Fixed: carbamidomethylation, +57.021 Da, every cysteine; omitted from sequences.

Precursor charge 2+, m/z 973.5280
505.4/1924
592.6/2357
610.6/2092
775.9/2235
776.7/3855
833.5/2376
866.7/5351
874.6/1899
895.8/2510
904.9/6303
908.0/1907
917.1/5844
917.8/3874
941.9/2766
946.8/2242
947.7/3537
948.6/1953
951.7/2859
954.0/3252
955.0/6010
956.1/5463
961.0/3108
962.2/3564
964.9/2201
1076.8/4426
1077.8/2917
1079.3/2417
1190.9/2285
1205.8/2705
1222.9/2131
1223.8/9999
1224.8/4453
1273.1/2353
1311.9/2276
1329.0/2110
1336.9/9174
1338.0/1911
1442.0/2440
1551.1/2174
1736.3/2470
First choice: IPGGATLIFETELVSVN[Deamidated]GK
Assignment confidence: 80%
Assigned peaks: y11 = 1223.8, y12 = 1336.9, y18²⁺ = 917.1, y11 iso1 = 1224.8, y10 = 1076.8, y9 = 947.7, y10 iso1 = 1077.8, y11-H2O = 1205.8, y17 = 1736.3, b14 = 1442.0, b7-H2O = 592.6, prec-H2O²⁺ = 964.9, y14 = 1551.1, b7 = 610.6, y9 iso1 = 948.6, y5 = 505.4, y12 iso1 = 1338.0

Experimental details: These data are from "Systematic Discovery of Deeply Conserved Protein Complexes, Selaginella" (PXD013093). Origin (species): Selaginella moellendorffii. Conditions of this sample: run type: fraction series; material: green tissue; extract: native protein extract, size exclusion chromatography; fraction: SEC fraction 30. Digest: trypsin. MS/MS acquired on Orbitrap Fusion Lumos. The fragment scans are low resolution (about ±0.5 m/z).